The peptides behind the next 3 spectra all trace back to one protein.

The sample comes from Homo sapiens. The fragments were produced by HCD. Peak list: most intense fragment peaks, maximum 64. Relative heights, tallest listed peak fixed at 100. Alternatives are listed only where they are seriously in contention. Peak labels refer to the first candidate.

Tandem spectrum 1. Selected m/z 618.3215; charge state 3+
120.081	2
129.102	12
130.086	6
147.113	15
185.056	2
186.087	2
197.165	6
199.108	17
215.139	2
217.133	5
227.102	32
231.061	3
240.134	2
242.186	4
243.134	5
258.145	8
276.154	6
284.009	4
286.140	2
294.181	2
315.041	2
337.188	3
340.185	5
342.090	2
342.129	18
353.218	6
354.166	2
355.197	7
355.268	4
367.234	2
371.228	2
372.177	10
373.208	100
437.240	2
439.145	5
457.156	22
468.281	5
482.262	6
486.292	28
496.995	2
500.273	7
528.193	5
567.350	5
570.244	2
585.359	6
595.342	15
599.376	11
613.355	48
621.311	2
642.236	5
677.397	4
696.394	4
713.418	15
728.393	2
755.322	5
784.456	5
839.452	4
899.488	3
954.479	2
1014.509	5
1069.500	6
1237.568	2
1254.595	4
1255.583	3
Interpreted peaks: 147.11 is y1 +K; 276.15 is y2 +E; 373.21 is y3 +P; 486.29 is y4 +L; 599.38 is y5 +L; 713.42 is y6 +N; 784.46 is y7 +A; 899.49 is y8 +D; 1014.51 is y9 +D; 242.19 is b2 +KL; 371.23 is b3 +E; 500.27 is b4 +E; 613.36 is b5 +L; 839.45 is b7 +PE; 954.48 is b8 +D; 1069.50 is b9 +D; 1254.60 is b11 +AN; 129.10 is y1-H2O; 130.09 is y1-NH3; 258.15 is y2-H2O; 355.20 is y3-H2O; 468.28 is y4-H2O; 696.39 is y6-NH3; 353.22 is b3-H2O; 482.26 is b4-H2O; 595.34 is b5-H2O; 1237.57 is b11-NH3; 585.36 is a5; 186.09 is int AN; 199.11 is int PE-CO; 215.14 is int LE-CO; 227.10 is int PE; 231.06 is int DD; 243.13 is int LE; 340.19 is int ELP; 342.13 is int PED; 354.17 is int LEE-H2O; 372.18 is int LEE; 457.16 is int PEDD; 528.19 is int PEDDA; 642.24 is int PEDDAN
Sequence: KLEELPEDDANLLPEK
Confidence in the match: firm

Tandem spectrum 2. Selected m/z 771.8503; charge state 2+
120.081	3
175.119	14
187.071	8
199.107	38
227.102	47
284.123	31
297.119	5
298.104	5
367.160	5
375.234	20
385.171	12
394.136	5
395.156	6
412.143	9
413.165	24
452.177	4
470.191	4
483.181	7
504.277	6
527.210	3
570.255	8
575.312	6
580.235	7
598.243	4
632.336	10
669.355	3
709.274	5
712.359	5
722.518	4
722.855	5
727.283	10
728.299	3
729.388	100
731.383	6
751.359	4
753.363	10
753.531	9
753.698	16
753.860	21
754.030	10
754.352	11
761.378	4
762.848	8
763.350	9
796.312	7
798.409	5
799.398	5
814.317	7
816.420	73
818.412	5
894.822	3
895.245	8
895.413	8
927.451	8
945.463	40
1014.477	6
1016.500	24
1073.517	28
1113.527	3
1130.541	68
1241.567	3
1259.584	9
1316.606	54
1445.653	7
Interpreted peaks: 175.12 is y1 +R; 375.23 is y3 +SL; 504.28 is y4 +E; 575.31 is y5 +A; 632.34 is y6 +G; 729.39 is y7 +P; 816.42 is y8 +S; 945.46 is y9 +E; 1016.50 is y10 +A; 1073.52 is y11 +G; 1130.54 is y12 +G; 1259.58 is y13 +E; 1316.61 is y14 +G; 1445.65 is y15 +E; 227.10 is b2 +PE; 284.12 is b3 +G; 413.17 is b4 +E; 470.19 is b5 +G; 527.21 is b6 +G; 598.24 is b7 +A; 727.28 is b8 +E; 814.32 is b9 +S; 712.36 is y7-NH3; 798.41 is y8-H2O; 799.40 is y8-NH3; 927.45 is y9-H2O; 1241.57 is y13-H2O; 395.16 is b4-H2O; 452.18 is b5-H2O; 580.24 is b7-H2O; 709.27 is b8-H2O; 796.31 is b9-H2O; 199.11 is a2; 385.17 is a4; 570.26 is a7; 762.85 is precursor-H2O^2; 187.07 is int EG; 763.35 is precursor-H2O^2 iso1
Sequence: PEGEGGAESPGAESLR
Confidence in the match: firm

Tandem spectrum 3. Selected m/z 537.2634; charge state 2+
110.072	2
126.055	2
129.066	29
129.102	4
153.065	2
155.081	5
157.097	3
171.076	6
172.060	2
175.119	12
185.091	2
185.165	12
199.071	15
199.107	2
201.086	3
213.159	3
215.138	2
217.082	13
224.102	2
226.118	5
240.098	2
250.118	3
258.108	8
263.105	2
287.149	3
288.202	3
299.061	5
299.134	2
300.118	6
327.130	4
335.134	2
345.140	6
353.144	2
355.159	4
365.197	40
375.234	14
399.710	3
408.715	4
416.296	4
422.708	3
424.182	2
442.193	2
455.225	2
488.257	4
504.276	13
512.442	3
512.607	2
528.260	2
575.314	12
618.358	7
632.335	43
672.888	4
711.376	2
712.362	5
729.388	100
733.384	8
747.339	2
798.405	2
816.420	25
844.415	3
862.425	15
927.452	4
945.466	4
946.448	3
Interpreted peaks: 175.12 is y1 +R; 288.20 is y2 +L; 375.23 is y3 +S; 504.28 is y4 +E; 575.31 is y5 +A; 632.34 is y6 +G; 729.39 is y7 +P; 365.20 is y7^2; 816.42 is y8 +S; 408.72 is y8^2; 945.47 is y9 +E; 129.07 is b2 +GA; 258.11 is b3 +E; 345.14 is b4 +S; 442.19 is b5 +P; 711.38 is y7-H2O; 712.36 is y7-NH3; 798.41 is y8-H2O; 399.71 is y8-H2O^2; 927.45 is y9-H2O; 240.10 is b3-H2O; 327.13 is b4-H2O; 424.18 is b5-H2O; 528.26 is precursor-H2O^2; 155.08 is int PG; 157.10 is int SP-CO; 185.09 is int SP; 199.07 is int ES-H2O; 201.09 is int AE; 217.08 is int ES; 226.12 is int PGA; 355.16 is int PGAE
Sequence: GAESPGAESLR
Confidence in the match: firm

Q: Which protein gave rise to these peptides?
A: Transmembrane protein 79 (TMEM79, Q9BSE2).

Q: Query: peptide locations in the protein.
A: PEGEGGAESPGAESLR (33-48), GAESPGAESLR (38-48), KLEELPEDDANLLPEK (109-124).

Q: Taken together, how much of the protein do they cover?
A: They cover 8% of the protein, 32 of its 394 residues.